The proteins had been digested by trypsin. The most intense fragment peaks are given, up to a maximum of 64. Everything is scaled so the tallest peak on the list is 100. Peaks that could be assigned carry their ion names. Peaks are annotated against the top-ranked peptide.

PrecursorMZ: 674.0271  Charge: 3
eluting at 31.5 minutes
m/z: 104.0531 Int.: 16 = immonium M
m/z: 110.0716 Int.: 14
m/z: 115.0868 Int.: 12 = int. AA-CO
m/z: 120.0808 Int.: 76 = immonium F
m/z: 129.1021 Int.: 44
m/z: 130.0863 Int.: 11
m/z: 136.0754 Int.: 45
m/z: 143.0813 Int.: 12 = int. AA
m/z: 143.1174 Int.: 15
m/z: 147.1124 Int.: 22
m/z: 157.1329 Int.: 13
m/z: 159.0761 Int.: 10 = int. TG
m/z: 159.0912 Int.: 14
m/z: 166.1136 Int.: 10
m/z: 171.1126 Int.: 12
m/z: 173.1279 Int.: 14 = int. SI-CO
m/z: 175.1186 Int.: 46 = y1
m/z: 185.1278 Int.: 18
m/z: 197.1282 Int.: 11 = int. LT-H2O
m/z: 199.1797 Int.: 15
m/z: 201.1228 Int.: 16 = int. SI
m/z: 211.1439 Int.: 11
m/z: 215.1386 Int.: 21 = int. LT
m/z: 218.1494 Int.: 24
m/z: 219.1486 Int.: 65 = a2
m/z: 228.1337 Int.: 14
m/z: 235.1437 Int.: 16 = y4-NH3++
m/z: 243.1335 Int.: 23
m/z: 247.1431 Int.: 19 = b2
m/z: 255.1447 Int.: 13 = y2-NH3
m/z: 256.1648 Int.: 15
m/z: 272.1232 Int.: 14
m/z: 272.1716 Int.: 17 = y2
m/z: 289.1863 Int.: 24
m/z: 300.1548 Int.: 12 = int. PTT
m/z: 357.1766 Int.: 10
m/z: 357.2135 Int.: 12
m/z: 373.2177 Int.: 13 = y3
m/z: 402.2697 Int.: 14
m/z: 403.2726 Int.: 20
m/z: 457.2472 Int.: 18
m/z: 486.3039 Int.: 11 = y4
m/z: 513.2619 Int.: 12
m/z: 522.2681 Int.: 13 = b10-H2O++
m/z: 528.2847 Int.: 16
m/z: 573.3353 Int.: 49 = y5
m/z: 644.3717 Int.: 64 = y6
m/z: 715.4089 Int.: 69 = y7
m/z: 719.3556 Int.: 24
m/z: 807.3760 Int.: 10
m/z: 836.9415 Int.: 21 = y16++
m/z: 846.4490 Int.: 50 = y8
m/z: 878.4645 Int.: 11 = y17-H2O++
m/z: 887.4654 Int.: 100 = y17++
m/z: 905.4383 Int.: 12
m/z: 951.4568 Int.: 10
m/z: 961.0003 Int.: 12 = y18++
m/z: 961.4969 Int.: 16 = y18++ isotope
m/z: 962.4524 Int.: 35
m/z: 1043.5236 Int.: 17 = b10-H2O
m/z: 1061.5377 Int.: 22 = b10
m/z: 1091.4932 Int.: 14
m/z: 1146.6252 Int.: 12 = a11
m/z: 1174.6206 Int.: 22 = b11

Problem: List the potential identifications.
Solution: VFTGNRPTTSIMAASLTPR
ID confidence: 0.99

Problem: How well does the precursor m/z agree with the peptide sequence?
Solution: The m/z calculates to 674.0263, so the error is +1.2 ppm.

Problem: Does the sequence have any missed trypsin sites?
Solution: None.

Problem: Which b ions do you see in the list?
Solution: b2, b10 and b11.